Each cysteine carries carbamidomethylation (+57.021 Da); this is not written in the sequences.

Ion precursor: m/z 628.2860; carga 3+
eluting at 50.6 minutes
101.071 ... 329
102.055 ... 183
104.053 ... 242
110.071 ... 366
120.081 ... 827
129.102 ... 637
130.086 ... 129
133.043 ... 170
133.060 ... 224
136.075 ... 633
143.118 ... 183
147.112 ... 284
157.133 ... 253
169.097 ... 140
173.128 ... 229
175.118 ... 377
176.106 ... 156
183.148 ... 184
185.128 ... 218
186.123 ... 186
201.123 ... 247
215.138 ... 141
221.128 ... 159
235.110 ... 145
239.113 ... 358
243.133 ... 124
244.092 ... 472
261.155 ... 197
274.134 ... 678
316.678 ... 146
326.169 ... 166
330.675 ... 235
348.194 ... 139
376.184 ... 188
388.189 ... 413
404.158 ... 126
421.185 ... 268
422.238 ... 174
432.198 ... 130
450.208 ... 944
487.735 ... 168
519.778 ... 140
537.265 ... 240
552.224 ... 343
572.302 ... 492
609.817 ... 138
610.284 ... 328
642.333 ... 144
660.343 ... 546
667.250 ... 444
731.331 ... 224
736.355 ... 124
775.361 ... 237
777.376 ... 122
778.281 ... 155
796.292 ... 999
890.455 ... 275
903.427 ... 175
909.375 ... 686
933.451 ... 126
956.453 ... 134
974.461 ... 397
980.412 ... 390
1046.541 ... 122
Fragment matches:
y1 +K 147.112
y2 +N 261.155
y3 +C 421.185
y4 +M 552.224
y5 +D 667.250
y6 +E 796.292
y7 +I 909.375
y8 +A 980.412
b2 +HT 239.113
b5 +PGG 450.208
b6^2 +P 274.134
b7 +L 660.343
b7^2 330.675
b8^2 +D 388.189
b9 +Q 903.427
b10 +A 974.461
b10^2 487.735
y1-18 129.102
y1-17 130.086
y3-17 404.158
y6-18 778.281
b5-18 432.198
b7-18 642.333
b10-18 956.453
internal AI-28 157.133
internal AI 185.128
internal IE-28 215.138
internal IE 243.133
internal DQ 244.092
internal PLD 326.169
internal PGGPL 422.238
internal PGGPLD 537.265
immonium Q 101.071
immonium E 102.055
immonium M 104.053
immonium H 110.071
immonium C(cam) 133.043
Candidates, best first:
1. HTPGGPLDQAIEDMCNK (0.99)
PTMs: only the fixed ones | Theoretical neutral mass: 1881.8349 Da | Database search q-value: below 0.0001 | Protein match: Catenin alpha-2-like (LOC116299831, A0A6P8IB19) | Protein positions: 365-381 | Neutral mass: 1881.836 Da | Residues whose order the peaks leave open: H1-T2, P3-G5

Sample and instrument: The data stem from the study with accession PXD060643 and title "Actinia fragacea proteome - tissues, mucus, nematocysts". The biological source of the sample is Actinia fragacea. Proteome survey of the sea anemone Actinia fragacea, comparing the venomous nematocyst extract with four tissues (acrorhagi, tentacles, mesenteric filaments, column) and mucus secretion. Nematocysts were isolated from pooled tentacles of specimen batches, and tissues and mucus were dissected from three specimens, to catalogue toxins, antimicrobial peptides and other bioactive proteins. Experimental condition: material: nematocysts; extract: SDT buffer protein extract, trypsin digest. Digestion: trypsin. Analysis was carried out on Q Exactive HF.